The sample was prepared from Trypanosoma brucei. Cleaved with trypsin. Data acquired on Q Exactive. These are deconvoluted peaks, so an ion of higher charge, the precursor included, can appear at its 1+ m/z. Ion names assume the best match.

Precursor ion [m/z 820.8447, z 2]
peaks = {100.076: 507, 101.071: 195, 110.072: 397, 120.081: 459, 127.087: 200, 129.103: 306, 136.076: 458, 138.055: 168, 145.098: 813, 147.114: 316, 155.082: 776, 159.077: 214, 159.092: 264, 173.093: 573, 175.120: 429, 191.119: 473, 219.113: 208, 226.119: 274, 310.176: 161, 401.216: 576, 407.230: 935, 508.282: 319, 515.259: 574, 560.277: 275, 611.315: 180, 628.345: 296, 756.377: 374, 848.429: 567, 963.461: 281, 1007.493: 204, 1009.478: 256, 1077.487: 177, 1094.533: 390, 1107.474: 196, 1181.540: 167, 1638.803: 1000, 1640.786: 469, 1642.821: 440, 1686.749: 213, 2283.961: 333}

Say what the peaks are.
- 175.12: y1 +R
- 401.22: y3 +PE
- 515.26: y4 +N
- 628.35: y5 +I
- 848.43: y7 +GY
- 963.46: y8 +D
- 219.11: b2 +AF
- 611.32: y5-NH3
- 191.12: a2
- 120.08: imm. F
- 136.08: imm. Y

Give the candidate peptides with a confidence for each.
AFDDDNDGYINPER
Confidence in the match: high, 99%
Competing matches: none

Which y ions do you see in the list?
y1, y3, y4, y5, y7 and y8.

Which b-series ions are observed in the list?
b2.

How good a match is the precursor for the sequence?
The theoretical m/z is 820.8448, which gives an error of -0.1 ppm.

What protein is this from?
EF-hand domain-containing protein (Tb09.160.3930, Q38F14), residues 85 to 98.